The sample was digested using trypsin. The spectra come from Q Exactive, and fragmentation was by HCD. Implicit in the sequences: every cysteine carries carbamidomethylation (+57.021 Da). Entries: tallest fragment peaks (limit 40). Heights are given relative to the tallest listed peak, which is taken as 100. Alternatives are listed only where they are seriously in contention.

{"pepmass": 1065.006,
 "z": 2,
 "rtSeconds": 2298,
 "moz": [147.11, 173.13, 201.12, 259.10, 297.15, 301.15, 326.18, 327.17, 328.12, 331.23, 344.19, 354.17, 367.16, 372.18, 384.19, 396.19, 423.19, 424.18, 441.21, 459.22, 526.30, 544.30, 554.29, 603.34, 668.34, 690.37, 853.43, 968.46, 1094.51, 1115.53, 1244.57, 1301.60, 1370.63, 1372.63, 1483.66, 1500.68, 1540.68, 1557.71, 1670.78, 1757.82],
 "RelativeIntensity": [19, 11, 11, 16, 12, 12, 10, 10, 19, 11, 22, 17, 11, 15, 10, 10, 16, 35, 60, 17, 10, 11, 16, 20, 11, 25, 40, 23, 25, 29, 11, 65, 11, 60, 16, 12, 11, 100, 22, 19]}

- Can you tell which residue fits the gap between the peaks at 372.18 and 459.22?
  The match is serine (S): gap 87.04, residue mass 87.03.

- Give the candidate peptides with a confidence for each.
  GSGGLSIGQAGEFDYSGSQAIK
Reliability: 99%

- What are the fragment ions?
  y1 (147.11) | internal-LS-CO (173.13) | internal-LS (201.12) | b4 (259.10) | y3 (331.23) | a5 (344.19) | b5-H2O (354.17) | b5 (372.18) | b6-H2O (441.21) | b6 (459.22) | b7-H2O (554.29) | y6 (603.34) | y7 (690.37) | y8 (853.43) | y9 (968.46) | y10 (1115.53) | y11 (1244.57) | y12 (1301.60) | y13 (1372.63) | y14-NH3 (1483.66) | y14 (1500.68) | y15-NH3 (1540.68) | y15 (1557.71) | y16 (1670.78) | y17 (1757.82)